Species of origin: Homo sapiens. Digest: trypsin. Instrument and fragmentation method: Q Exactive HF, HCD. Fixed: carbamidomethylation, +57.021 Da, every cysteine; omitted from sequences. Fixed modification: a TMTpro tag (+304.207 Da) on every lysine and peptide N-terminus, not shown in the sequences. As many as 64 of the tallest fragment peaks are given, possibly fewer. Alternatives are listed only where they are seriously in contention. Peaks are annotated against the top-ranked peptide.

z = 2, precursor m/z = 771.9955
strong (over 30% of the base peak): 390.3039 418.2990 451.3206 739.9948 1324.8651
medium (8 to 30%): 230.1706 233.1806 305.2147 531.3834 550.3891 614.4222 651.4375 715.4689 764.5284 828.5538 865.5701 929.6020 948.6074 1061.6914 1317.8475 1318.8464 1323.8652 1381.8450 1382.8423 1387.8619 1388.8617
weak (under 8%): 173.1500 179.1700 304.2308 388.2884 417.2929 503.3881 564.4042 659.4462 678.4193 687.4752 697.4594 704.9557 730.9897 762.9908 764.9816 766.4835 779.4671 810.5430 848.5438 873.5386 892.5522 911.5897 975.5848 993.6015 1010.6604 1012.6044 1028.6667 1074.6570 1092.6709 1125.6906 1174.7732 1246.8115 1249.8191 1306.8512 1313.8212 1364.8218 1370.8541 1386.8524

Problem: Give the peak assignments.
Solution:
- y1 +K, 451.3206
- y2 +V, 550.3891
- y3 +T, 651.4375
- y4 +L, 764.5284
- y5 +T, 865.5701
- y6 +M[+15.9949], 1012.6044
- y7 +L, 1125.6906
- b1 +I, 418.2990
- b2 +L, 531.3834
- b3 +M[+15.9949], 678.4193
- b4 +T, 779.4671
- b5 +L, 892.5522
- b6 +T, 993.6015
- b7 +V, 1092.6709
- y5-NH3, 848.5438
- y6-CH4SO, 948.6074
- y7-CH4SO, 1061.6914
- b3-CH4SO, 614.4222
- b4-CH4SO, 715.4689
- b5-CH4SO, 828.5538
- b6-CH4SO, 929.6020
- b6-H2O, 975.5848
- b7-CH4SO, 1028.6667
- b7-H2O, 1074.6570
- a1, 390.3039
- a2, 503.3881
- p-CH4SO^2, 739.9948
- p-H2O^2, 762.9908
- intact tag, 305.2147

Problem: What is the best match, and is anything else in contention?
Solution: ILM[+15.9949]TLTVK - 0.99